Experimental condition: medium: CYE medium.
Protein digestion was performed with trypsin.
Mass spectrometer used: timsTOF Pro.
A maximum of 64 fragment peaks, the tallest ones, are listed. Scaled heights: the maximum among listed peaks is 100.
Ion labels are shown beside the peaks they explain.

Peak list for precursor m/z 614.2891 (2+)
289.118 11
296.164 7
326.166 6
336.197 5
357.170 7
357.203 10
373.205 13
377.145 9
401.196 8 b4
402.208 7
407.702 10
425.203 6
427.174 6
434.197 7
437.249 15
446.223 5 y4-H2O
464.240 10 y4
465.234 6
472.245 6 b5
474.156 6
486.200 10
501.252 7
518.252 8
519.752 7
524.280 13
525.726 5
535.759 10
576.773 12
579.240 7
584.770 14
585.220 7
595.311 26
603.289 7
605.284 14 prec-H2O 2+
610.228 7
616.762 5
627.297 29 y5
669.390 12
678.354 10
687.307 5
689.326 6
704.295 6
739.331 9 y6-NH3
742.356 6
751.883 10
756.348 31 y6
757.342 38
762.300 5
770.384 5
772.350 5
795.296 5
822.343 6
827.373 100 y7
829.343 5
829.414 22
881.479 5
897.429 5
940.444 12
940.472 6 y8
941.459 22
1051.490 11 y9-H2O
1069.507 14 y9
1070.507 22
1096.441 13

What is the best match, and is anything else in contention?
SAELAEYETSK, probability 0.99

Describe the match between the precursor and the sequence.
The expected m/z is 614.2906, making the error -2.5 ppm.

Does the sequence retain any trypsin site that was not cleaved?
No missed cleavages.

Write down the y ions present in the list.
y4, y5, y6, y7, y8 and y9.